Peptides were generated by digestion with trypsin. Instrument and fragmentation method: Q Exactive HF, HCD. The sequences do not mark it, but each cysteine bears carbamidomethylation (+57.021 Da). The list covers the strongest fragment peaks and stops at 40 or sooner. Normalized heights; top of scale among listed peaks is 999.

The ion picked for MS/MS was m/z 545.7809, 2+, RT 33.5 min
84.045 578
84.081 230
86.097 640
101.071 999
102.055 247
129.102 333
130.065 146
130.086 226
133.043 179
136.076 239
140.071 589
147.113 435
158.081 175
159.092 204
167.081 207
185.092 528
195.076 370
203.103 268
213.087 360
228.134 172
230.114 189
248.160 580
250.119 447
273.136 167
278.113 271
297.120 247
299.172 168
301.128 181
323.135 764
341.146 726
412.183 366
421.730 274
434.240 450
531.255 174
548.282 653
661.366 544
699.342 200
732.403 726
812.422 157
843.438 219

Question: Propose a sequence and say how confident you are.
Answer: ETQALNWTK
P(correct): 99%

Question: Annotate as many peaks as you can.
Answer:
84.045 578 immonium E-H2O
84.081 230 immonium K-NH3
86.097 640 immonium L/I
101.071 999 immonium Q
102.055 247 a1
129.102 333 y1-H2O
130.065 146 unknown
130.086 226 y1-NH3
133.043 179 unknown
136.076 239 unknown
140.071 589 unknown
147.113 435 y1
158.081 175 unknown
159.092 204 immonium W
167.081 207 unknown
185.092 528 unknown
195.076 370 unknown
203.103 268 a2
213.087 360 b2-H2O
228.134 172 internal LN
230.114 189 internal TQ
248.160 580 y2
250.119 447 unknown
273.136 167 internal NW-CO
278.113 271 unknown
297.120 247 unknown
299.172 168 internal ALN
301.128 181 internal NW
323.135 764 unknown
341.146 726 b3-H2O
412.183 366 b4-H2O
421.730 274 y7-H2O^2
434.240 450 y3
531.255 174 y4-NH3
548.282 653 y4
661.366 544 y5
699.342 200 unknown
732.403 726 y6
812.422 157 unknown
843.438 219 y7-NH3

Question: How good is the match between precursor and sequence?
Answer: The theoretical value, m/z 545.7800, yields a relative error of +1.6 ppm.